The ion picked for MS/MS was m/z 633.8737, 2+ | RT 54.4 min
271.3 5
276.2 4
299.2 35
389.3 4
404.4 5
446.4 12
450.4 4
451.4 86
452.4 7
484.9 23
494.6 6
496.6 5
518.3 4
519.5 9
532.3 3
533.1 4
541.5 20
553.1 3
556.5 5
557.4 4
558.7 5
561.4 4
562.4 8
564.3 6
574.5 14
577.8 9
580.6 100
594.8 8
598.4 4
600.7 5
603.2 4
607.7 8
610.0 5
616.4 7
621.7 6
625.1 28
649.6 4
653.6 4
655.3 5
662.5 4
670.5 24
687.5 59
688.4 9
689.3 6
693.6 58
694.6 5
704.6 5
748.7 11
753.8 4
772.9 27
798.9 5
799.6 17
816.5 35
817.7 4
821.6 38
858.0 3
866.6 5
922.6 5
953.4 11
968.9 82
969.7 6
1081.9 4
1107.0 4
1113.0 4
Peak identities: y1 451.4 | y2 580.6 | y3 693.6 | y4 821.6 | y5 968.9 | y5²⁺ 484.9 | y6 1081.9 | y6²⁺ 541.5 | b3 299.2 | b4 446.4 | b5 574.5 | b6 687.5 | b7 816.5 | y2-H2O 562.4 | b6-NH3 670.5 | b7-NH3 799.6 | a3 271.3 | precursor-H2O²⁺ 625.1 | y1 isotope 452.4 | b6 isotope 688.4 | y3 isotope 694.6 | b7 isotope 817.7 | y5 isotope 969.7
First choice: NAIFQLEK(+304.21)
Match confidence: 99%
Mods: a TMTpro tag on K8
Calculated mass: 1265.7304 Da
Precursor error: +1.9 ppm
Backbone bonds with an ion: 6 of 7
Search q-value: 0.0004
Protein match: Ubiquitin-like modifier-activating enzyme 6 (UBA6, A0AVT1)
Position in protein: 823-830
Taxon: Homo sapiens
Precursor neutral mass: 1265.733 Da
Order not shown by the fragments: N1-A2

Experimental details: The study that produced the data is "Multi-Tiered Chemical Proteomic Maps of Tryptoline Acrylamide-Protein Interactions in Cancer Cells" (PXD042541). Derived from Homo sapiens. Human cancer cells treated with alkynylated stereoprobes; labelled proteins enriched and analysed by multiplexed chemoproteomic LC-MS/MS on Orbitrap Fusion/Eclipse. Sample conditions: strain: Ramos; material: cells. The proteins underwent trypsin digestion. Fragmentation technique: CID. Fragment tolerance: 0.5 m/z.